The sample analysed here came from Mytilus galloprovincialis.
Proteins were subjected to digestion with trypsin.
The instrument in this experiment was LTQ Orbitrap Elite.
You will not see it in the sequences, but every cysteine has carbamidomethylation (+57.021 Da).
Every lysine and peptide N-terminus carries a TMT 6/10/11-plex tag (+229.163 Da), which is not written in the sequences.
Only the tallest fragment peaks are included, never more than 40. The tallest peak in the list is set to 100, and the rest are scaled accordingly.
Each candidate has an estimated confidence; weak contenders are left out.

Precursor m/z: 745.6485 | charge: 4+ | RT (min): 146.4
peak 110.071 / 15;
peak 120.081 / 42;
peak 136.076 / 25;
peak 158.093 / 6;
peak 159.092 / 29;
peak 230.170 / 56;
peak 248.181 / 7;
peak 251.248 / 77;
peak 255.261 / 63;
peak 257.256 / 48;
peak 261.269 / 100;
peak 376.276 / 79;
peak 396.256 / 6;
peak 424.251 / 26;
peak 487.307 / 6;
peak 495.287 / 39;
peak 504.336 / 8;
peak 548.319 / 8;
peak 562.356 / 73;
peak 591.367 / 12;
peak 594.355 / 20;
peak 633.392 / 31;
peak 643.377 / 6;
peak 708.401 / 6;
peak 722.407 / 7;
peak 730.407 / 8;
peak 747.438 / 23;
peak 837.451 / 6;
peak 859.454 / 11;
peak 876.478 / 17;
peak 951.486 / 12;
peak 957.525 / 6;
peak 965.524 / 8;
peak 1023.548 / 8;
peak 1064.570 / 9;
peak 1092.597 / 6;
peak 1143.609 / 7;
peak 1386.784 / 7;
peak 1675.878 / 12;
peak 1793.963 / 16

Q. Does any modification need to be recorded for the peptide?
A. Negative.

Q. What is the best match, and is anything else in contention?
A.
* GHAVNENLKEWGYFENAWK (99%)

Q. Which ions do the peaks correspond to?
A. 110.071 [imm(H)], 120.081 [imm(F)], 136.076 [imm(Y)], 159.092 [imm(W)], 230.170 [tag ion], 376.276 [y1], 396.256 [a2], 424.251 [b2], 487.307 [internal KE], 495.287 [b3], 562.356 [y2], 594.355 [b4], 633.392 [y3], 708.401 [b5], 730.407 [y4-NH3], 747.438 [y4], 859.454 [y5-NH3], 876.478 [y5], 951.486 [b7], 1023.548 [y6], 1064.570 [b8], 1793.963 [b12]

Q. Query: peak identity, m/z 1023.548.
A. Ion y6 is the peak at m/z 1023.548: the last 6 residues (FENAWK), charge 1+.

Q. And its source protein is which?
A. ADP-ribosylhydrolase ARH1 (MGAL_10B043328, A0A8B6D5M1), residues 317 to 335; it is shared, with other genes numbering 1.